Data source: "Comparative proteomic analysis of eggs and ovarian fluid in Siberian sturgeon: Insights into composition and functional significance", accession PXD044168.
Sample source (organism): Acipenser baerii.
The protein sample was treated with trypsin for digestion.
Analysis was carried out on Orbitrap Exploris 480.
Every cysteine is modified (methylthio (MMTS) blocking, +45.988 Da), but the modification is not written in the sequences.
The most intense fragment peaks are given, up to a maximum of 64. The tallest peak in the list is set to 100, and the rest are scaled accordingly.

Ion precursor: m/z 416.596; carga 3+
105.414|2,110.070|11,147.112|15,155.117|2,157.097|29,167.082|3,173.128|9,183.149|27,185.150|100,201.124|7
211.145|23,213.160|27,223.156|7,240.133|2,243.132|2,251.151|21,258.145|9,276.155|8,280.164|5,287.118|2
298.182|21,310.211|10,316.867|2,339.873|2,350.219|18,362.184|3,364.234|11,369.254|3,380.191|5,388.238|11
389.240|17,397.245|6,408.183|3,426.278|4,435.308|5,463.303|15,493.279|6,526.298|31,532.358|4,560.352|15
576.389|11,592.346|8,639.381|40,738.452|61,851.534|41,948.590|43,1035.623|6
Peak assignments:
110.070 Imm-H
147.112 y1
173.128 internal-LS-CO
183.149 internal-PL-CO
201.124 internal-LS
211.145 internal-PL
213.160 b2
223.156 internal-LH-CO
243.132 internal-IE
251.151 internal-LH
258.145 y2-H2O
276.155 y2
310.211 internal-PLV
316.867 y8^3+
350.219 internal-VLH
362.184 internal-HIE-H2O
364.234 internal-LHI
380.191 internal-HIE
389.240 y3
397.245 b4
463.303 internal-LVLH
493.279 internal-LHIE
526.298 y4
560.352 internal-PLVLH
639.381 y5
738.452 y6
851.534 y7
948.590 y8
1035.623 y9
Best match: VLSPLVLHIEK, very high, 99%
Formula: C59H102N14O15
Share of listed intensity explained: 70%